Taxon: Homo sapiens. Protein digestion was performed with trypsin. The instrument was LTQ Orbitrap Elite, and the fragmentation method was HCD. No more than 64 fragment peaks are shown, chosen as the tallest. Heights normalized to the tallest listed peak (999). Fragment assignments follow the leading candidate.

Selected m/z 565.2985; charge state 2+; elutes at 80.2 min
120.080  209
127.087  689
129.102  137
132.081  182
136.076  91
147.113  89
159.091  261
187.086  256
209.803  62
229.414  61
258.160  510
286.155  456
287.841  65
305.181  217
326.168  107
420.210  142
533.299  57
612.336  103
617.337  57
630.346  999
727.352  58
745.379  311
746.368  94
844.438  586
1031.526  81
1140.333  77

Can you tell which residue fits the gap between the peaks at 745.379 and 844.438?
Observed 99.059, residue mass 99.068, matched to valine (V).

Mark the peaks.
147.113 (y1 +K) | 305.181 (y3 +GT) | 420.210 (y4 +D) | 533.299 (y5 +L) | 630.346 (y6 +P) | 745.379 (y7 +D) | 844.438 (y8 +V) | 286.155 (b2 +VW) | 129.102 (y1-H2O) | 612.336 (y6-H2O) | 727.352 (y7-H2O) | 258.160 (a2) | 159.091 (imm W)

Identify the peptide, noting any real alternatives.
* VWVDPLDGTK (near certain, 99%)

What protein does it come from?
3'(2'),5'-bisphosphate nucleotidase 1 (BPNT1, O95861), residues 114 to 123.